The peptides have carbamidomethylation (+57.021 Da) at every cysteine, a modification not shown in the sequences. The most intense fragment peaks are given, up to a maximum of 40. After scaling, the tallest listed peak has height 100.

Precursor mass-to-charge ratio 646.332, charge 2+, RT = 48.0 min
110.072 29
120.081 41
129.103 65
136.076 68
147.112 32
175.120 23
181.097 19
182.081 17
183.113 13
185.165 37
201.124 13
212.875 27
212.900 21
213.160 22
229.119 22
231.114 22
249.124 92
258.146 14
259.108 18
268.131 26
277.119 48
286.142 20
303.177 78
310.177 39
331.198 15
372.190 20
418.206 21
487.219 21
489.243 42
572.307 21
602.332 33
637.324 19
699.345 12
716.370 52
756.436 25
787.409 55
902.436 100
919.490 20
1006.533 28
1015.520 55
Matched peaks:
136.08	imm(Y)
129.10	a1
310.18	y2
147.11	y1
1006.53	y8
268.13	b2-H2O
756.44	y6
572.31	y4
919.49	y7
286.14	b2
637.32	prec-H2O²⁺
258.15	a2
Assignment: K[+27.9949]ESYAIYVYK (50%); [+27.9949]-KESYAIYVYK (25%)
Observed mass: 1290.649 Da

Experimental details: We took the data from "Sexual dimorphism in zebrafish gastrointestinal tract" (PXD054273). Sample: Danio rerio. Sample details: material: gastrointestinal tract. Digestion of the proteins employed trypsin. Acquired on Q Exactive HF with HCD.